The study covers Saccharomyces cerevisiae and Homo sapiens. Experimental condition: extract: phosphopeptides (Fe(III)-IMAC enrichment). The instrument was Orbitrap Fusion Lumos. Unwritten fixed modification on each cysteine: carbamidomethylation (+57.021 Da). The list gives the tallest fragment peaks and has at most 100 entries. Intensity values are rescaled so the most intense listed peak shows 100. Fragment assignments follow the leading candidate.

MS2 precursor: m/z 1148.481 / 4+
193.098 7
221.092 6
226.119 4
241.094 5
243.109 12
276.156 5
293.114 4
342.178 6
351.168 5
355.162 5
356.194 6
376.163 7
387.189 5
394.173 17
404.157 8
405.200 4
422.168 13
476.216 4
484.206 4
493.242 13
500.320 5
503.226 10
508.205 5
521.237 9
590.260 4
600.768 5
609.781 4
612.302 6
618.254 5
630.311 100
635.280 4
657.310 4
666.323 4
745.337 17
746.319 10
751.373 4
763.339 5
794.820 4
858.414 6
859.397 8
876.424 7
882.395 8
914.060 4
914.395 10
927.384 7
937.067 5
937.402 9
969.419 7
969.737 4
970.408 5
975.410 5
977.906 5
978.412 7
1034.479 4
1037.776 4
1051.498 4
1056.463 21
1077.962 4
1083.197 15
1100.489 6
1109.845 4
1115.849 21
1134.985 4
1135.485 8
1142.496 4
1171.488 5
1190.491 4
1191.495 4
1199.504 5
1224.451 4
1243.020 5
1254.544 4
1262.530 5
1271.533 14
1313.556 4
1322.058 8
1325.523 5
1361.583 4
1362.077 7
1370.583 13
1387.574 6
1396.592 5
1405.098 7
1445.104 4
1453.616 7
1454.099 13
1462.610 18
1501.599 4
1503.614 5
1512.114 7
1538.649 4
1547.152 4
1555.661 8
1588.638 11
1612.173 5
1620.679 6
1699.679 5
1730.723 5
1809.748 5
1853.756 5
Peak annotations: 276.156 is y2+; 405.200 is y3+; 630.311 is y5+; 745.337 is y6+; 882.395 is y7+; 969.419 is y8+; 1056.463 is y9+; 1171.488 is y10+; 1387.574 is y12+; 1501.599 is y13+; 1588.638 is y14+; 794.820 is y14++; 1853.756 is y16+; 927.384 is y16++; 977.906 is y17++; 1077.962 is y19++; 1134.985 is y20++; 1199.504 is y21++; 1243.020 is y22++; 1271.533 is y23++; 1322.058 is y24++; 1370.583 is y25++; 914.060 is y25+++; 1454.099 is y26++; 422.168 is b5+; 521.237 is b6+; 635.280 is b7+; 763.339 is b8+; 876.424 is b9+; 387.189 is y3-H2O+; 612.302 is y5-H2O+; 476.216 is y8-H2O++; 1699.679 is y15-NH3+; 1190.491 is y21-H2O++; 1262.530 is y23-H2O++; 1313.556 is y24-NH3++; 1361.583 is y25-H2O++; 1362.077 is y25-NH3++; 1405.098 is y26-H3PO4++; 1462.610 is y27-H3PO4++; 1555.661 is y29-H3PO4++; 241.094 is b4-H2O+; 404.157 is b5-H2O+; 503.226 is b6-H2O+; 618.254 is b7-NH3+; 746.319 is b8-NH3+; 858.414 is b9-H2O+; 859.397 is b9-NH3+; 1453.616 is b15-NH3+; 394.173 is a5+; 493.242 is a6+; 193.098 is GY-CO internal; 221.092 is GY internal; 226.119 is PQ internal; 243.109 is NQ internal; 293.114 is YE internal; 342.178 is VNQ internal; 355.162 is PQE internal; 356.194 is NQL internal; 484.206 is PQEE internal; 914.395 is y25+++ isotope; 970.408 is y8+ isotope; 978.412 is y17++ isotope; 1135.485 is y20++ isotope
Candidates, best first:
#1 GGSGYVNQLSAGYESVDS(+79.97)PTGSENSLTHQSNDTDSSHDPQEEK (probable)
Mods: phosphorylation on S18 | Elemental formula: C183H277N54O83P | Theoretical neutral mass: 4589.8852 Da | Explained intensity: 74% | Neutral mass: 4589.895 Da | Residues the ladder does not order: G1-Y5, S10-D17, S25-L26, H28-Q29, D32-T33, P39-Q40, E42-K43